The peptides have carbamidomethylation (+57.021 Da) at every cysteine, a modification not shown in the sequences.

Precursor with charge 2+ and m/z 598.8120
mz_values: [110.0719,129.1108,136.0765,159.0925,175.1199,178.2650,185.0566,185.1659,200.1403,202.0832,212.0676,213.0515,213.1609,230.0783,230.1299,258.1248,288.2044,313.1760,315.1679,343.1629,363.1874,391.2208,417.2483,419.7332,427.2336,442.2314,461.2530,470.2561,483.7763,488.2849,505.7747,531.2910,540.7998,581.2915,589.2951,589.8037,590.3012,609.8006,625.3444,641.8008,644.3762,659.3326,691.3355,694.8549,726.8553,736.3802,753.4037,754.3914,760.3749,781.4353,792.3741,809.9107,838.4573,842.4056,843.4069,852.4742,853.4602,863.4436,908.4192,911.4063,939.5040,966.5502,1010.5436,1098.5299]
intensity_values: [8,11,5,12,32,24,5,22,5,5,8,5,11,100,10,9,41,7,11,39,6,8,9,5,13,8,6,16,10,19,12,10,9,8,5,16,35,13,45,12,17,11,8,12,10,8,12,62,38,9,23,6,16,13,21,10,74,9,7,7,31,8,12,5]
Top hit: WATGHLNELR [0.99]
PTMs: none
Elemental formula: C53H81N17O15
Theoretical neutral mass: 1195.6098 Da
Intensity explained: 30%
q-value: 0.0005
Taxon: Rhizobium etli
Marked peaks: {"y1": 175.1199, "y2": 288.2044, "y3": 417.2483, "y4": 531.2910, "y5": 644.3762, "y6": 781.4353, "y6^2": 391.2208, "y7": 838.4573, "y7^2": 419.7332, "y8": 939.5040, "y8^2": 470.2561, "y9": 1010.5436, "y9^2": 505.7747, "b2": 258.1248, "y8-H2O^2": 461.2530, "a2": 230.1299, "p-H2O^2": 589.8037, "p-NH3^2": 590.3012, "imm. H": 110.0719, "imm. W": 159.0925}
Likely interfering peptide: DNIVQHAELR (2+, m/z 597.82): b2 230.0783, b3 343.1629, b4 442.2314, y4 488.2849, y5 625.3444, y6 753.4037, y7 852.4742

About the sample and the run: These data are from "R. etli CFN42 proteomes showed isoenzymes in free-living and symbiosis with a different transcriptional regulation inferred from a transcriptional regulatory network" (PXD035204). Material from Rhizobium etli CFN 42 was analysed. Sample conditions: strain: CFN42; material: bacteroids from root nodules; setting: symbiosis with Phaseolus vulgaris; time: 18 days post-inoculation. Enzyme used for proteolysis: trypsin. Mass spectrometer LTQ, fragmentation HCD.